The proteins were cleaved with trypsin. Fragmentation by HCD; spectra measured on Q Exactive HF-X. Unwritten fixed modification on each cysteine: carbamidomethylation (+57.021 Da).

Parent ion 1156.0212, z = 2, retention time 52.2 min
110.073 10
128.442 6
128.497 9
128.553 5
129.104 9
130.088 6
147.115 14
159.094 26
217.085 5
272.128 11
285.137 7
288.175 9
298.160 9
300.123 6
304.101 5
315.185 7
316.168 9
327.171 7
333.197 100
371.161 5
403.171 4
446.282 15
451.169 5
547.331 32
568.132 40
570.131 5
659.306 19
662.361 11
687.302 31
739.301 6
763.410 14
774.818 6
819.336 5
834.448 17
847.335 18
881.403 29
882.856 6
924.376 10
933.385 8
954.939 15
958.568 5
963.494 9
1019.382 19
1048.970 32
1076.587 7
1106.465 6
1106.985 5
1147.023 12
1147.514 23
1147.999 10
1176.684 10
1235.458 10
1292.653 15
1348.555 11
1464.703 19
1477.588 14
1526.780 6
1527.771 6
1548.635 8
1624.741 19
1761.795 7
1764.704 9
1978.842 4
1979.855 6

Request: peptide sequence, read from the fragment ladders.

The 2+ precursor at m/z 1156.0212 corresponds to a neutral mass of 2310.028 Da.

y ladder, read from the C-terminal end, beginning with water plus a proton (19.018):
y1 147.115: +128.097 = K
y2 333.197: +186.082 = W
y3 446.282: +113.085 = L/I
y4 547.331: +101.049 = T
y5 662.361: +115.030 = D
y6 763.410: +101.049 = T
y7 834.448: +71.038 = A
y8 963.494: +129.046 = E
y9 1076.587: +113.093 = L/I
y11 1292.653: +216.066 = a gap that could be D + T, or E + S
y13 1464.703: +172.050 = a gap that could be D + G
y14 1624.741: +160.038 = C(+57.02)
y15 1761.795: +137.054 = H
The gap from the last y ion to the whole peptide (MH+) is 549.24, which corresponds to a gap (residues unknown)

Reading from the N-terminal end, the b series starts at a proton (1.007):
b 272.128: +271.121 = a gap that could be D + R
b 403.171: +131.043 = M
b 687.302: +284.131 = a gap that could be F + H
b 847.335: +160.033 = C(+57.02)
b 1019.382: +172.047 = a gap that could be D + G
b 1235.458: +216.076 = a gap that could be D + T, or E + S
b 1348.555: +113.097 = L/I
b 1477.588: +129.033 = E
b 1548.635: +71.047 = A
b 1764.704: +216.069 = a gap that could be D + T, or E + S
b 1978.842: +214.138 = a gap that could be L/I + T
Final b -> MH+ less water: 314.18 = a gap that could be K + W

From b 403.171, y 1761.795 and the neutral mass: 147.08 = F

These singly charged ions give only part of the sequence: [gap 271.121]MFHC[gap 172.047][gap 216.076]LEATDTLWK. Read L as L or I.

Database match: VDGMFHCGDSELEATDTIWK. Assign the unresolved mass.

The gap of 271.121 is VDG, calculated 271.117.
The gap of 172.047 is GD, calculated 172.048.
The gap of 216.076 is SE, calculated 216.075.
Total: 2309.993 Da calculated, 2310.028 Da from the precursor.

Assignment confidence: high, 99%
Fragment ions:
  110.073 Imm-H
  129.104 y1-H2O
  130.088 y1-NH3
  147.115 y1
  159.094 Imm-W
  217.085 int(SE)
  272.128 b3
  285.137 int(FH)
  304.101 int(DGM)
  315.185 y2-H2O
  316.168 y2-NH3
  333.197 y2
  403.171 b4
  446.282 y3
  451.169 int(DGMF)
  547.331 y4
  659.306 a6
  662.361 y5
  687.302 b6
  739.301 b13(2+)
  763.410 y6
  774.818 b14(2+)
  819.336 a7
  834.448 y7
  847.335 b7
  881.403 y15(2+)
  882.856 b16(2+)
  924.376 b17-H2O(2+)
  933.385 b17(2+)
  954.939 y16(2+)
  963.494 y8
  1019.382 b9
  1048.970 y18(2+)
  1076.587 y9
  1147.023 parent-H2O(2+)
  1147.514 parent-NH3(2+)
  1235.458 b11
  1292.653 y11
  1348.555 b12
  1464.703 y13
  1477.588 b13
  1548.635 b14
  1624.741 y14
  1761.795 y15
  1764.704 b16
  1978.842 b18
  1979.855 b18+i